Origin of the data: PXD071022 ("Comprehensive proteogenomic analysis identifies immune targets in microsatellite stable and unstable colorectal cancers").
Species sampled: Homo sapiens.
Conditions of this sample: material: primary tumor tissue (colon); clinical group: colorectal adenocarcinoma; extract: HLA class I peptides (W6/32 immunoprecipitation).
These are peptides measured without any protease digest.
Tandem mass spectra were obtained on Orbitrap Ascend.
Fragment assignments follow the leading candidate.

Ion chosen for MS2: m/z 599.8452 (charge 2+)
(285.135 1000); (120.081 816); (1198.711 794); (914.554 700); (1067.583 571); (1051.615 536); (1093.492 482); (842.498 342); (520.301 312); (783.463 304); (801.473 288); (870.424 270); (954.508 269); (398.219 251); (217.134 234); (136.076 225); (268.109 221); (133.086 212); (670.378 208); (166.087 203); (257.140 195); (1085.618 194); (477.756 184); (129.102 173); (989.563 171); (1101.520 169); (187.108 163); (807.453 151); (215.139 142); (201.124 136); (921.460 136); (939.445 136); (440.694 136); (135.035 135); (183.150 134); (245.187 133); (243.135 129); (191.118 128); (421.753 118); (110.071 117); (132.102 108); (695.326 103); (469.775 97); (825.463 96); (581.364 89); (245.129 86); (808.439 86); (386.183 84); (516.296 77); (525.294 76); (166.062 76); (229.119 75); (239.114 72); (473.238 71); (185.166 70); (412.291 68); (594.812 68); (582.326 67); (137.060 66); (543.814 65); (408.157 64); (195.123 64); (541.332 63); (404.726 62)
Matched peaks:
m/z 132.102: y1
m/z 245.187: y2
m/z 801.473: y7
m/z 914.554: y8
m/z 1051.615: y9
m/z 285.135: b2
m/z 398.219: b3
m/z 825.463: b7
m/z 954.508: b8
m/z 477.756: b8²⁺
m/z 1067.583: b9
m/z 783.463: y7-H2O
m/z 807.453: b7-H2O
m/z 808.439: b7-NH3
m/z 404.726: b7-NH3²⁺
m/z 525.294: b9-H2O²⁺
m/z 257.140: a2
m/z 215.139: int. IE-CO
m/z 243.135: int. IE
m/z 412.291: int. LGKI
m/z 110.071: immonium H
m/z 120.081: immonium F
Peptide: FHLGKIEELL
Assignment confidence: 99%
Alternatives: none close
Mods: none
Molecular formula: C57H91N13O15
Share of listed intensity explained: 48%
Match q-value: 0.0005
Protein match: Probable ATP-dependent RNA helicase DDX56 (DDX56, Q9NY93)
Residues: 395-404
Taxon: Homo sapiens
Stretches of unproven order: G4-E7